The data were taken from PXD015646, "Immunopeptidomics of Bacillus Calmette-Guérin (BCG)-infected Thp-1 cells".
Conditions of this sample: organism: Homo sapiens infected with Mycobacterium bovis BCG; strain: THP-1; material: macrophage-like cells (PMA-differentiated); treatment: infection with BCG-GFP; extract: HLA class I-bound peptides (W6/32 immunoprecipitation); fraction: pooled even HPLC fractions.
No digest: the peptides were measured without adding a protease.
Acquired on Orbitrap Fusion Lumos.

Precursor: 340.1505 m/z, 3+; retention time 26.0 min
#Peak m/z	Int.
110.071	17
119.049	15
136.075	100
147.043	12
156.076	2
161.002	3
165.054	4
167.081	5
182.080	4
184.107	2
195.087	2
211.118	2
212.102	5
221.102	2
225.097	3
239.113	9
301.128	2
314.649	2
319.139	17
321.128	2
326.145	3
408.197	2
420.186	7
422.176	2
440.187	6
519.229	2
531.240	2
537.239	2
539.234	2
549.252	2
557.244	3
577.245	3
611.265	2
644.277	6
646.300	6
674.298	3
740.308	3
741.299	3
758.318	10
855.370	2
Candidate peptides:
1. YPNSHTHY 99%
Calculated mass: 1017.4304 Da; Share of listed intensity explained: 76%; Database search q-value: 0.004; Residues the ladder does not order: none
Ions assigned: 110.07 imm. H; 136.08 imm. Y; 182.08 y1; 184.11 int(PN-CO); 211.12 int(HT-CO); 212.10 int(PN); 221.10 int(HT-H2O); 225.10 int(SH); 239.11 int(HT); 301.13 y2-H2O; 319.14 y2; 326.15 int(SHT); 420.19 y3; 440.19 int(NSHT); 537.24 int(PNSHT); 539.23 y4-H2O; 557.24 y4; 644.28 y5; 674.30 int(PNSHTH); 740.31 y6-H2O; 741.30 y6-NH3; 758.32 y6; 855.37 y7